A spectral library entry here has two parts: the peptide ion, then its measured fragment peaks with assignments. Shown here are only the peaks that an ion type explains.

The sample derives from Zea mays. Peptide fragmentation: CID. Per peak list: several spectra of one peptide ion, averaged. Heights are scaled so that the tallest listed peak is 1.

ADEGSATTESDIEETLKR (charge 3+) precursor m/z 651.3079
302.096=0.14 int DEG / 316.112=0.33 b3 / 343.232=0.35 int TLK / 355.123=0.14 b4-18 / 373.138=0.10 b4 / 442.152=0.13 b5-18 /
460.164=0.16 b5 / 517.338=0.14 y4 / 545.789=0.18 y9^2 / 589.283=0.18 y16^3 / 610.308=0.14 y10^2 / 627.623=0.11 y17^3 /
627.961=0.15 y17^3 iso1 / 645.298=0.25 p-18^3 / 645.637=0.35 p-17^3 / 646.383=0.16 y5 / 660.833=0.50 y11^2 / 711.355=0.76 y12^2 /
746.875=0.46 y13^2 / 775.424=0.40 y6 / 790.394=0.58 y14^2 / 818.900=1.00 y15^2 / 874.916=0.15 y16-17^2 / 883.422=0.44 y16^2 /
888.509=0.15 y7 / 1003.536=0.12 y8 / 1090.559=0.30 y9 / 1219.611=0.12 y10 / 1320.654=0.11 y11
Match confidence: 0.99